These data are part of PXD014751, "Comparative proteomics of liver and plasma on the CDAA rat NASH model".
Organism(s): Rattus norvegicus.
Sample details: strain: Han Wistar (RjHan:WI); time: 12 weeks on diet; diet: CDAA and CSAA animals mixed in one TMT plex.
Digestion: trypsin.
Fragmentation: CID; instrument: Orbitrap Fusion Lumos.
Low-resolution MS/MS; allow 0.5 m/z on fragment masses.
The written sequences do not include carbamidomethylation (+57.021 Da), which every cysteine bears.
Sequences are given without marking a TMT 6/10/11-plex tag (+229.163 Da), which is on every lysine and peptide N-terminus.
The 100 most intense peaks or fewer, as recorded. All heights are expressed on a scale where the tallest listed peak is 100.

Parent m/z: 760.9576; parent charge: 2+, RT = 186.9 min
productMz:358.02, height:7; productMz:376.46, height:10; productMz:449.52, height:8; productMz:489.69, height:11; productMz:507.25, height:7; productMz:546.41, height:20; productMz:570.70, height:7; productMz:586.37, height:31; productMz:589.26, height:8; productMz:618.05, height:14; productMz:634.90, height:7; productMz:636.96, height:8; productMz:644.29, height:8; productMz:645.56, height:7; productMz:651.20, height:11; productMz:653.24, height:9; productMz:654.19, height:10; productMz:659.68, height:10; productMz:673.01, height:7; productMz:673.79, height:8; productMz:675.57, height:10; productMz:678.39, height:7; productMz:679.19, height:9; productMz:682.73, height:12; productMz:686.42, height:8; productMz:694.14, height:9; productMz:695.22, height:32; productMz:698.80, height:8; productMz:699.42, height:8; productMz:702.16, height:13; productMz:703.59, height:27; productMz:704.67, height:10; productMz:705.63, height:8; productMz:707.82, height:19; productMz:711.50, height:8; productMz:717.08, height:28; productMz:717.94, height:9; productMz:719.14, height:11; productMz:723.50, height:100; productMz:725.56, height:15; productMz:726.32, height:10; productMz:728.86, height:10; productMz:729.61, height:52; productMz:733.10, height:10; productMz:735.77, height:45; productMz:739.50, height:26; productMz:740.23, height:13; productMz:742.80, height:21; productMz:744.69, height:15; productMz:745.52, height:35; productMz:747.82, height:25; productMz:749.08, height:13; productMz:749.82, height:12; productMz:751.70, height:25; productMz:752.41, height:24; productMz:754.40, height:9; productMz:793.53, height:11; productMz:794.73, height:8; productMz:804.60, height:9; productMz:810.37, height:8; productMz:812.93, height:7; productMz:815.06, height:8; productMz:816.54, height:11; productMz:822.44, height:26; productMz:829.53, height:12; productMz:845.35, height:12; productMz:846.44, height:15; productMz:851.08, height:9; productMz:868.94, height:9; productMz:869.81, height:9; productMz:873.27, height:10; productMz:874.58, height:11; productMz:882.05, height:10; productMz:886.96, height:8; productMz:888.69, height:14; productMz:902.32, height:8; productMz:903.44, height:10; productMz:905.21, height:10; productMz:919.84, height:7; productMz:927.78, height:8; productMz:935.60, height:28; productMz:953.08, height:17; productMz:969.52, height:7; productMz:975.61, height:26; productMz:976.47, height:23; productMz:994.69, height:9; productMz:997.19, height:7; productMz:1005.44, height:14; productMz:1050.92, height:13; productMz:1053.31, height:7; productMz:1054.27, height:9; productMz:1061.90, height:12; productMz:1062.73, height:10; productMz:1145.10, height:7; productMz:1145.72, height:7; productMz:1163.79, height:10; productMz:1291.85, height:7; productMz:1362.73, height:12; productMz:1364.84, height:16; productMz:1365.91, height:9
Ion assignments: y3 +GIK = 546.41, y4 +E = 675.57, y5 +F = 822.44, y6 +I = 935.60, y8 +ID = 1163.79, b3 +QID = 586.37, b4 +I = 699.42, b5 +F = 846.44, b6 +E = 975.61, b5-NH3 = 829.53
Ranked matches:
- QIDIFEGIK [confident, 99%]
Modified residues: only the fixed ones; Elemental formula: C65[13C]8H119N13[15N]2O19; Calculated mass: 1519.9016 Da; Matched intensity: 13%; Cleavages seen: 5 of 8; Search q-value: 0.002; Protein: Succinate--CoA ligase [GDP-forming] subunit beta, mitochondrial (Suclg2, A0A8I6AHY6); Position in protein: 202-210; Specificity: one end was not made by the enzyme